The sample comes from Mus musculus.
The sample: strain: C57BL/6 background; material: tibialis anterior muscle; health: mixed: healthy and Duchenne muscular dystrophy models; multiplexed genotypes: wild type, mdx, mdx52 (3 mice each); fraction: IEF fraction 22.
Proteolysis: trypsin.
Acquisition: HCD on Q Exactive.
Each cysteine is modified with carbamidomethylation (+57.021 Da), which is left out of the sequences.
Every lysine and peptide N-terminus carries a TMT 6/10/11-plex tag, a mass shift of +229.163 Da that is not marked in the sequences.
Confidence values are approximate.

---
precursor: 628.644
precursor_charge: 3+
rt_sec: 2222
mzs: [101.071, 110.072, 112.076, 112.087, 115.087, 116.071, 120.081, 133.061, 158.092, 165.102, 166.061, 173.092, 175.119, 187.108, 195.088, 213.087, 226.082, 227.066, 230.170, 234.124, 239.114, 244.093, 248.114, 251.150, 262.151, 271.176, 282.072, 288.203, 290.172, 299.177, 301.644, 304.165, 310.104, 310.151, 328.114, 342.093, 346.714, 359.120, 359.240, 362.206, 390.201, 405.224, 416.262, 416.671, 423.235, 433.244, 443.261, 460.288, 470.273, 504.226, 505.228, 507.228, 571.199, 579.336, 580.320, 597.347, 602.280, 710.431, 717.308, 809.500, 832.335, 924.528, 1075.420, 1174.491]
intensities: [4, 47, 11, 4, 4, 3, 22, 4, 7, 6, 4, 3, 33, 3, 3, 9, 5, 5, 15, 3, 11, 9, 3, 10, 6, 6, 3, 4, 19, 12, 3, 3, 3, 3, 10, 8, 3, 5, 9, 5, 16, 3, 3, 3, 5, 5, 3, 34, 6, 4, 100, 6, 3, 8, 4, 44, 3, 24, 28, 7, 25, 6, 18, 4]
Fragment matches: b(2) 505.228, Imm-H 110.072, y(5) 597.347, y(4) 460.288, y(1) 175.119, b(4) 717.308, b(5) 832.335, y(6) 710.431, y(5)-18^2 290.172, b(7) 1075.420, b(1) 390.201, intact tag 230.170, y(5)^2 299.177, internal-HT 239.114, internal-DPD 328.114, internal-IH 251.150, internal-DQ 244.093, y(3) 359.240, internal-DP 213.087, y(5)-18 579.336, y(1)-17 158.092, y(7) 809.500, y(8) 924.528, y(2)-17 271.176, internal-IHTA 423.235, internal-DDQ 359.120, a(1) 362.206, Imm-Q 101.071, y(5)-17 580.320, y(2) 288.203, b(8) 1174.491, Imm-R-17 112.087, internal-PDDQD 571.199, internal-TA 173.092, y(6)-18^2 346.714, internal-HTA 310.151, y(4)-17 443.261, b(3) 602.280
Sequence: CDPDDQDVIHTALR (prob. 0.99)
Modifications: only the fixed ones; Elemental formula: C75[13C]4H127N22[15N]O28S; Calculated mass: 1882.9046 Da; Matched intensity: 81%; Bond coverage: 13 of 13; Protein match: Mitochondrial coenzyme A diphosphatase NUDT8 (Nudt8, Q9CR24); Organism: Mus musculus; Residues the ladder does not order: none